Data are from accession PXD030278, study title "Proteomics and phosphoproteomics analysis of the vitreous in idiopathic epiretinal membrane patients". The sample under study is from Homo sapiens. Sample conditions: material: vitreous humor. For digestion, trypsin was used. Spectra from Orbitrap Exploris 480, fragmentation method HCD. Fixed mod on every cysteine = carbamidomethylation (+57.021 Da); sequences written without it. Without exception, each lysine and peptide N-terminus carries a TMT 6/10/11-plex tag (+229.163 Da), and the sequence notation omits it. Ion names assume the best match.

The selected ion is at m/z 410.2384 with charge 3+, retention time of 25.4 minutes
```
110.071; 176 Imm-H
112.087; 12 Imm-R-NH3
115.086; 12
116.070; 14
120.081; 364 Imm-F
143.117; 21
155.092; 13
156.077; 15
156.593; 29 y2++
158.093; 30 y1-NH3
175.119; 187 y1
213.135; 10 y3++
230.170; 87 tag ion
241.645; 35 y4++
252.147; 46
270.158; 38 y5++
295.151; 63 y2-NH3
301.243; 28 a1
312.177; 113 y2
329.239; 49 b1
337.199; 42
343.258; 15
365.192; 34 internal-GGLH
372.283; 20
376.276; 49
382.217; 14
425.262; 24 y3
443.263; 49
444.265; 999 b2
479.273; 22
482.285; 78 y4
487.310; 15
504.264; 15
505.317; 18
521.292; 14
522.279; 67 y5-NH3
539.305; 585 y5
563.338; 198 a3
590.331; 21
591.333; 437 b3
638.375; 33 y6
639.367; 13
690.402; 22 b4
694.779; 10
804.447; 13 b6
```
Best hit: VDFVGGLHR
Conf.: 99%
Alternatives: none
Mass error: +0.5 ppm | Share of listed intensity explained: 89% | Backbone bonds with an ion: 8 of 8 | Source protein: Tripeptidyl-peptidase 1 (TPP1, O14773) | Residues: 167-175 | Organism: Homo sapiens | Residues the ladder does not order: none